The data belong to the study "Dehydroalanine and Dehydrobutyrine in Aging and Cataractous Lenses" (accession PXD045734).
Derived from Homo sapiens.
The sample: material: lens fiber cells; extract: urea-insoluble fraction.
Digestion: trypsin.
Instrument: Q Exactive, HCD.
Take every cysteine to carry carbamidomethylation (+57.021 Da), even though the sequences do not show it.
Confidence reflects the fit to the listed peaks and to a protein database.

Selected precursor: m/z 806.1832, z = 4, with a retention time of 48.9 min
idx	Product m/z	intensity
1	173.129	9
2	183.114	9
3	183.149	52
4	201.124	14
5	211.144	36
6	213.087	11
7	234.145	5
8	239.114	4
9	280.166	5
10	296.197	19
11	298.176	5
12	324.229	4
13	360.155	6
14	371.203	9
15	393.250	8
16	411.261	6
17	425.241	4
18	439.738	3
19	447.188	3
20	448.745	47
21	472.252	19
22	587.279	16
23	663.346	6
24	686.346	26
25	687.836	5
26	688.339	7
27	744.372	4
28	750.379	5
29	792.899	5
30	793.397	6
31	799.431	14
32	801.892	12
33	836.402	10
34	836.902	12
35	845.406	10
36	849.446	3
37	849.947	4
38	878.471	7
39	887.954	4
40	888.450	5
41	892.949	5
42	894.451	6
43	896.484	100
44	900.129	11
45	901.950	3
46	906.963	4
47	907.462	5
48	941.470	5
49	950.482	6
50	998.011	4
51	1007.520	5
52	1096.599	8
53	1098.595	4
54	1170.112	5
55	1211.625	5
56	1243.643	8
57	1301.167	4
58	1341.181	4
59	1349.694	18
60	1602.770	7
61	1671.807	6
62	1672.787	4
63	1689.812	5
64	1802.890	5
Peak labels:
mz,ion
173.129,a2
183.114,b2-H2O
183.149,internal LP-CO
201.124,b2
211.144,internal LP
213.087,internal PN(deam)
234.145,y2
239.114,internal TH
280.166,internal SLP-H2O
296.197,b3-H2O
298.176,internal SLP
324.229,internal LPL
360.155,internal PN(deam)F
371.203,y3
393.250,b4-H2O
411.261,b4
425.241,internal PLVD
439.738,y8-H2O 2+
447.188,internal PN(deam)FS
448.745,y8 2+
472.252,y4
587.279,y5
663.346,internal PLVDTH
686.346,y6
799.431,y7
878.471,y8-H2O
896.484,y8
900.129,y24 3+
1096.599,y10
1170.112,y21 2+
1211.625,y11
1243.643,y22 2+
1301.167,y23 2+
1341.181,y24-NH3 2+
1349.694,y24 2+
Assignment: ISLPLPN(deam)FSSLNLRETNLDSLPLVDTHSK
Match confidence: fairly high
Modifications: deamidation on N7 | Formula: C143H233N37O47 | Calculated mass: 3220.6980 Da | Precursor mass error: +1.8 ppm | Explained intensity: 76% | Bonds covered: 15 of 28 | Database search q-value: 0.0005 | From protein: Vimentin (VIM, P08670) | Protein positions: 411-439 | Organism: Homo sapiens | Precursor neutral mass: 3220.704 Da | Residues whose order the peaks leave open: I1-S2, L3-P4, S9-L18, S20-L21, S28-K29